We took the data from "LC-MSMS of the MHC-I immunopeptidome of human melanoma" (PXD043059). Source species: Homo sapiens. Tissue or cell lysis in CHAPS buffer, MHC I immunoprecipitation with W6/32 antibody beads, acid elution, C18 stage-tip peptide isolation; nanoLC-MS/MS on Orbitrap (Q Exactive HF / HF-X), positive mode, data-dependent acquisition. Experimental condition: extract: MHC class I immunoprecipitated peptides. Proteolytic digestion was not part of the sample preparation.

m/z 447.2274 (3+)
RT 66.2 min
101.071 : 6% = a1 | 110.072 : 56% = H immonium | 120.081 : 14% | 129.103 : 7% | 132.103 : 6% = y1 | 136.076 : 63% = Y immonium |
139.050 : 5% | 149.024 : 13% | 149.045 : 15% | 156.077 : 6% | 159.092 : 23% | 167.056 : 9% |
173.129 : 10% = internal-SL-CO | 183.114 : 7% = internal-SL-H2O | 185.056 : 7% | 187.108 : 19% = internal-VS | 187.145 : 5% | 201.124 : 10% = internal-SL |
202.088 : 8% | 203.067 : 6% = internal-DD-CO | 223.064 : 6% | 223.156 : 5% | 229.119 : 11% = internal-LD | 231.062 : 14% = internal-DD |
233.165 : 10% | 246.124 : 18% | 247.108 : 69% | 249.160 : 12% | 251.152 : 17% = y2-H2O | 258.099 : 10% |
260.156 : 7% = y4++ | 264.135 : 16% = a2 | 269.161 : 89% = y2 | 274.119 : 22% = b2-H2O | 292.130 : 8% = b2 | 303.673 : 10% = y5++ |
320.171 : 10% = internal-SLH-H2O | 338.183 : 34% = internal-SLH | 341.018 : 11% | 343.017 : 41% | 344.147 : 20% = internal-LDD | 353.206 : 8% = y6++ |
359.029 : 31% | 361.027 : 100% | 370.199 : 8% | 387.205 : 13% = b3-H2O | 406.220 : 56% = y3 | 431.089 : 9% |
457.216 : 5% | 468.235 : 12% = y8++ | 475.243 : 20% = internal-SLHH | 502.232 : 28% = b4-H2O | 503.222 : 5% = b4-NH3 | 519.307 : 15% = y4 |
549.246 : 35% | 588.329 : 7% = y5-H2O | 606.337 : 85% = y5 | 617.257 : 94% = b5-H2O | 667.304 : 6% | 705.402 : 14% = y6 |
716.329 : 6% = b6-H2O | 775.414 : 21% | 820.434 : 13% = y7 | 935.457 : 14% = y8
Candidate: QYLDDVSLHHL - 99%
Elemental formula: C60H90N16O19; Theoretical neutral mass: 1338.6568 Da; Precursor error: +2.7 ppm; Cleavages seen: 9 of 10; Protein match: Protein MON2 homolog (MON2, Q7Z3U7); Organism: Homo sapiens; Observed mass: 1338.660 Da; Order not shown by the fragments: Q1-Y2